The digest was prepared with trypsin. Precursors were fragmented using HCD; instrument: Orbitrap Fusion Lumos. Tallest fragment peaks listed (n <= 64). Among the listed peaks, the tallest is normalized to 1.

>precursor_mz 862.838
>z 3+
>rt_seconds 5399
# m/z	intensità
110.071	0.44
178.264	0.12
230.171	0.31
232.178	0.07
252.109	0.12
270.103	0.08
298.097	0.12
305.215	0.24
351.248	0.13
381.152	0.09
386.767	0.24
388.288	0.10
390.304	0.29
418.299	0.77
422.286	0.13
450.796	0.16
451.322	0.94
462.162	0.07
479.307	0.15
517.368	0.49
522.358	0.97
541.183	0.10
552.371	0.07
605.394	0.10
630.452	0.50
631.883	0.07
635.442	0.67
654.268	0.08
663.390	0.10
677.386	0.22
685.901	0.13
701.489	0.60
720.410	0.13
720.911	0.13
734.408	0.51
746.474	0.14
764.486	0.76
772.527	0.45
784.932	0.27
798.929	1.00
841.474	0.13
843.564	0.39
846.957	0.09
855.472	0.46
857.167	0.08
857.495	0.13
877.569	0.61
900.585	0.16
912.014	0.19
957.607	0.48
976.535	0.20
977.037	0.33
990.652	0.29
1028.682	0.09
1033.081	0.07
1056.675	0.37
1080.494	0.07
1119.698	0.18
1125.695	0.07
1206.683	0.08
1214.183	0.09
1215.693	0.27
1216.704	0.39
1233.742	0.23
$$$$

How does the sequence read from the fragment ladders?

The precursor has m/z 862.838 and charge 3+, which gives a neutral mass of 2585.492 Da.

For the y series, read from the C-terminus and start from water plus a proton (19.018):
y1 451.322: +432.304 = K(+304.21)
y2 522.358: +71.036 = A
y3 635.442: +113.084 = L/I
y4 764.486: +129.044 = E
y5 877.569: +113.083 = L/I
y6 990.652: +113.083 = L/I
y7 1119.698: +129.046 = E
y8 1233.742: +114.044 = N
Taking the last y ion from MH+ leaves 1352.76 = unidentified residues

The b ions, taken from the N-terminus, build up from a proton (1.007):
b1 418.299: +417.292 = L/I with the terminal +304.21
b2 517.368: +99.069 = V
b3 630.452: +113.084 = L/I
b4 701.489: +71.037 = A
b5 772.527: +71.038 = A
b6 843.564: +71.037 = A
b7 900.585: +57.021 = G
b8 957.607: +57.022 = G
b9 1056.675: +99.068 = V
b10 1216.704: +160.029 = C(+57.02)

Given the precursor mass, the b ion at 1216.704 and the y ion at 1233.742 break bonds that are 137.06 apart: H

Calculated mass 2585.486 Da; matched peptide (tmtpro)-IVLAAAGGVC(cam)HNELLELAK(tmtpro). The mass differences alone cannot distinguish L from I.

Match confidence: secure, 99%
Assigned peaks: 110.071 (Imm-H); 252.109 (int. HN); 270.103 (int. C(cam)H-CO); 298.097 (int. C(cam)H); 305.215 (tag ion); 381.152 (int. HNE); 390.304 (a1); 418.299 (b1); 451.322 (y1); 517.368 (b2); 522.358 (y2); 541.183 (int. C(cam)HNE); 630.452 (b3); 635.442 (y3); 677.386 (b11²⁺); 685.901 (y9²⁺); 701.489 (b4); 734.408 (b12²⁺); 746.474 (y4-H2O); 764.486 (y4); 772.527 (b5); 798.929 (b13²⁺); 843.564 (b6); 846.957 (b14-NH3²⁺); 855.472 (b14²⁺); 857.167 (p-NH3³⁺); 857.495 (p-NH3³⁺ isotope); 877.569 (y5); 900.585 (b7); 912.014 (b15²⁺); 957.607 (b8); 976.535 (b16²⁺); 977.037 (b16²⁺ isotope); 990.652 (y6); 1028.682 (a9); 1033.081 (b17²⁺); 1056.675 (b9); 1119.698 (y7); 1216.704 (b10); 1233.742 (y8)